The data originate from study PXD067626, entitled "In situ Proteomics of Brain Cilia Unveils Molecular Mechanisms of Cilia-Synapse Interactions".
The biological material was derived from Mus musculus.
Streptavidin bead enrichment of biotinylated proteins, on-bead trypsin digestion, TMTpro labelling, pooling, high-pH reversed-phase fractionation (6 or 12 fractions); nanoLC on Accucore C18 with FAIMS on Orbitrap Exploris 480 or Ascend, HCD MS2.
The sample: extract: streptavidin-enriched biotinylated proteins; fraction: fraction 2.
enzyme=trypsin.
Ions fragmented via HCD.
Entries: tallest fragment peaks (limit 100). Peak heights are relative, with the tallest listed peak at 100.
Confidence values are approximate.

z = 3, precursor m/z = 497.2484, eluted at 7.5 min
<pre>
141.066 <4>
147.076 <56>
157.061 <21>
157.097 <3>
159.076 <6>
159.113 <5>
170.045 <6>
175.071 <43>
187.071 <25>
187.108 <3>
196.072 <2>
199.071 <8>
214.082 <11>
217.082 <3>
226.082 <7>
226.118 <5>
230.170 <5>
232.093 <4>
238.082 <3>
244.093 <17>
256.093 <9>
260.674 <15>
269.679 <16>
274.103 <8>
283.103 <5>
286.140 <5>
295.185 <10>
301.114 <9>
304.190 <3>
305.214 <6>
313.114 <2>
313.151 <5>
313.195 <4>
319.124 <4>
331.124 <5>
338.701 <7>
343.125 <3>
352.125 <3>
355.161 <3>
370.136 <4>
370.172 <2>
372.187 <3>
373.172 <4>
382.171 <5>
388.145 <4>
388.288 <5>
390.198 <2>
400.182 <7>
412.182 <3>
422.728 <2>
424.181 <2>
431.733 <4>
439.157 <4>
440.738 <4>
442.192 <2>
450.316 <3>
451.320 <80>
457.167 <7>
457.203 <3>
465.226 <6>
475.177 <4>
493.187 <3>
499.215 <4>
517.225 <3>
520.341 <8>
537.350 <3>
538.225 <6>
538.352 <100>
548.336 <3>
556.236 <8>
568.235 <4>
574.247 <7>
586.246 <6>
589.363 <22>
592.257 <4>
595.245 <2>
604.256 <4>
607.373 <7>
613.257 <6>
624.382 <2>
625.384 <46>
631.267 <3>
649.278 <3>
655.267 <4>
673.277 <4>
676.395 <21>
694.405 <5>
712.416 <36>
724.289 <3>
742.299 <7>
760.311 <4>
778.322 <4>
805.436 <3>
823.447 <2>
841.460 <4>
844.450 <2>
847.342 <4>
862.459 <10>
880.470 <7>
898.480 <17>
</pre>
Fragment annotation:
m/z 451.320: y1
m/z 538.352: y2
m/z 269.679: y2(2+)
m/z 625.384: y3
m/z 313.195: y3(2+)
m/z 712.416: y4
m/z 841.460: y5
m/z 898.480: y6
m/z 175.071: b2
m/z 493.187: b6
m/z 592.257: b7
m/z 649.278: b8
m/z 778.322: b9
m/z 520.341: y2-18
m/z 260.674: y2-18(2+)
m/z 607.373: y3-18
m/z 304.190: y3-18(2+)
m/z 694.405: y4-18
m/z 823.447: y5-18
m/z 880.470: y6-18
m/z 440.738: y6-18(2+)
m/z 157.061: b2-18
m/z 244.093: b3-18
m/z 331.124: b4-18
m/z 388.145: b5-18
m/z 475.177: b6-18
m/z 574.247: b7-18
m/z 631.267: b8-18
m/z 760.311: b9-18
m/z 847.342: b10-18
m/z 147.076: a2
m/z 157.097: internal VG
m/z 159.076: internal GE-28
m/z 159.113: internal SV-28
m/z 187.071: internal GE
m/z 187.108: internal SV
m/z 199.071: internal ES-18
m/z 214.082: internal SSG-18
m/z 217.082: internal ES
m/z 232.093: internal SSG
m/z 256.093: internal GES-18
m/z 274.103: internal GES
m/z 286.140: internal VGE
m/z 319.124: internal SSSG
m/z 373.172: internal SVGE
m/z 305.214: intact tag
Shortlist:
  SSSSGSVGESSSK(tmtpro) (confidence 0.99)
PTMs: a TMTpro tag on K13 | Chemical formula: C52[13C]7H101N15[15N]2O27 | Precursor error: +0.4 ppm | Explained intensity: 70% | From protein: Keratin, type I cytoskeletal 10 (KRT10, P13645) | Protein positions: 568-580 | Measured neutral mass: 1488.723 Da